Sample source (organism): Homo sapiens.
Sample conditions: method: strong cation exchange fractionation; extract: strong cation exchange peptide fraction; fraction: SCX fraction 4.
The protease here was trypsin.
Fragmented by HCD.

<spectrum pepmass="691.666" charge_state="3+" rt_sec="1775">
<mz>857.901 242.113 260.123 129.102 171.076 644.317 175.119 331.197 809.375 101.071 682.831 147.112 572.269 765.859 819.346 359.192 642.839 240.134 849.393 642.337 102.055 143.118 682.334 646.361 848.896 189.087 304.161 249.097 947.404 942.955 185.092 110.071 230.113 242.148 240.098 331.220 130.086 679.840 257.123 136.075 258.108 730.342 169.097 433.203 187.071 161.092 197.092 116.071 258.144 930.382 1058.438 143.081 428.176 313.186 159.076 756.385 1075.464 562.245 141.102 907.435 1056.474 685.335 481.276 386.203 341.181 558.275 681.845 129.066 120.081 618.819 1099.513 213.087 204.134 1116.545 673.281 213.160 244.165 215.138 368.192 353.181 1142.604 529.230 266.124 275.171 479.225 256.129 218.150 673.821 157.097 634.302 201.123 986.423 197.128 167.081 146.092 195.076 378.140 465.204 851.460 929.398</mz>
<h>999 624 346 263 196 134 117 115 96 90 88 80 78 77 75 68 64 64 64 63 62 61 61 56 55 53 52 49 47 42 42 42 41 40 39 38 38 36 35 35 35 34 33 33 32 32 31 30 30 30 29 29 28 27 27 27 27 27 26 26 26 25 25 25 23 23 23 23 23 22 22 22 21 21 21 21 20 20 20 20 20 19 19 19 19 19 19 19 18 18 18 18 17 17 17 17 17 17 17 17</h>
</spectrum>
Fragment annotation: 175.12 y1 +R, 331.22 y2 +R, 646.36 y5 +SVE, 558.28 y9++, 644.32 y11++ +TA, 730.34 y13++ +GD, 765.86 y14++ +A, 809.38 y15++ +S, 857.90 y16++ +P, 907.44 y17++ +V, 942.96 y18++ +A, 189.09 b2 +ST, 260.12 b3 +A, 359.19 b4 +V, 848.90 y16-H2O++, 849.39 y16-NH3++, 171.08 b2-H2O, 242.11 b3-H2O, 341.18 b4-H2O, 161.09 a2, 331.20 a4, 129.07 internal AG, 141.10 internal AP-CO, 157.10 internal PS-CO, 159.08 internal SA, 167.08 internal PS-H2O, 169.10 internal AP, 185.09 internal PS, 197.13 internal VP, 230.11 internal EQ-CO, 240.10 internal EQ-H2O, 256.13 internal PSA, 258.11 internal EQ, 428.18 internal PSAGD, 101.07 immonium Q, 102.06 immonium E
Rank 1: STAVPSAGDTAPEQDSVERR
ID confidence: 99%
Chemical formula: C83H137N27O35; Monoisotopic mass: 2071.9770 Da; Matched intensity: 62%; Bond coverage: 11 of 19; Protein's organism: Homo sapiens; Precursor neutral mass: 2071.976 Da; Residues the ladder does not order: S1-T2, G8-D9, T10-A11, P12-D15, S16-E18